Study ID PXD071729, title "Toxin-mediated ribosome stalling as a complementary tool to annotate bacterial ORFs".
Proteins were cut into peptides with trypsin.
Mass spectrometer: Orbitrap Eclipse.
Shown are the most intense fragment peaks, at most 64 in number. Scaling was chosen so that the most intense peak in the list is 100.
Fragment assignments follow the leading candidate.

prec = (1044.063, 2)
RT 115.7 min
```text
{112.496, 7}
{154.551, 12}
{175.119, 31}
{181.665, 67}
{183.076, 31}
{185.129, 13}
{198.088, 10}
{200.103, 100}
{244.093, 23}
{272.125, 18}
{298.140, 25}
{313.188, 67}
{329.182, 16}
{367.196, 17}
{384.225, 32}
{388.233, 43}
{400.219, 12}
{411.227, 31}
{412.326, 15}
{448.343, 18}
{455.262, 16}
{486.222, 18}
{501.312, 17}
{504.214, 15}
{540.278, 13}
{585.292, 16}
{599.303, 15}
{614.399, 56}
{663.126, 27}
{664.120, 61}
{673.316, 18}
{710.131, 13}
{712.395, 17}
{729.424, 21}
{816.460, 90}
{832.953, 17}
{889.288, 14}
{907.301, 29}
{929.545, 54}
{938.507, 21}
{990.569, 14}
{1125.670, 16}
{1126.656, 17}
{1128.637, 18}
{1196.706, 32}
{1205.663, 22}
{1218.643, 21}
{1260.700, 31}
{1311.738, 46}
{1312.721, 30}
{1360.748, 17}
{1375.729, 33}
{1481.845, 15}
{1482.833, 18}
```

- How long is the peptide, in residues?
  The peptide has 20 residues.

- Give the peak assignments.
  175.12 -> y1, 388.23 -> y3, 501.31 -> y4, 614.40 -> y5, 729.42 -> y6, 816.46 -> y7, 929.55 -> y8, 1260.70 -> y11, 1375.73 -> y12, 200.10 -> b2, 313.19 -> b3, 384.23 -> b4, 455.26 -> b5, 712.40 -> b8, 1125.67 -> y10-CH4SO, 1196.71 -> y11-CH4SO, 183.08 -> b2-NH3, 367.20 -> b4-NH3, 185.13 -> internal-IA, 329.18 -> internal-ASGL

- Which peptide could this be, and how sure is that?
  * AQIAASGLDAM(+15.99)LISDLINVR (confidence 99%)

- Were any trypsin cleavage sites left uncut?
  No missed sites.